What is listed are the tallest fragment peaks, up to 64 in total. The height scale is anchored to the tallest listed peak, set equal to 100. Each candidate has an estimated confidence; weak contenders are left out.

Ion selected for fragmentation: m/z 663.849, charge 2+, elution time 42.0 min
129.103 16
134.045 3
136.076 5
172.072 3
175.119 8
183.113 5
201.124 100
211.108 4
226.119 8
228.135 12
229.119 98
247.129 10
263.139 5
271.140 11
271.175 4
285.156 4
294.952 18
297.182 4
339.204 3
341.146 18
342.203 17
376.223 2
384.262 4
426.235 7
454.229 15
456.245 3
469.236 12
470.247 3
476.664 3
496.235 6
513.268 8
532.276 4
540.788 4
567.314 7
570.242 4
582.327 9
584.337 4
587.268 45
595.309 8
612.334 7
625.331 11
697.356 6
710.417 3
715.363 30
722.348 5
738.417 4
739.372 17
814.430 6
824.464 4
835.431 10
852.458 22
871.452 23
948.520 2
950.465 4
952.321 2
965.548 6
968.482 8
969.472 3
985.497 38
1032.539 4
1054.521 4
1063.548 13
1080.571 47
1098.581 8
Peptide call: DLLNGVKPQDID
ID confidence: very strong, 99%
Mods: none | Theoretical neutral mass: 1325.6827 Da | Intensity explained: 73% | Bonds covered: 9 of 11 | Protein match: CCA tRNA nucleotidyltransferase 1, mitochondrial (TRNT1, Q96Q11) | Taxon: Homo sapiens | Precursor neutral mass: 1325.683 Da
Labelled peaks: y1 (134.05); internal-NG (172.07); a2 (201.12); b2-H2O (211.11); internal-PQ (226.12); internal-LN (228.14); b2 (229.12); y2 (247.13); internal-NGV (271.14); internal-LNG (285.16); internal-PQD (341.15); b3 (342.20); internal-PQDI (454.23); b4 (456.25); b5-NH3 (496.24); b5 (513.27); b10-NH3++ (532.28); b10++ (540.79); y5-NH3 (570.24); a6 (584.34); y5 (587.27); b6-NH3 (595.31); b6 (612.33); y6-H2O (697.36); y6 (715.36); y7 (814.43); y8 (871.45); b9-NH3 (948.52); b9 (965.55); y9 (985.50); b10-NH3 (1063.55); b10 (1080.57); y10 (1098.58)

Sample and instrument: Organism(s): Homo sapiens. The technique used to fragment the peptides was HCD.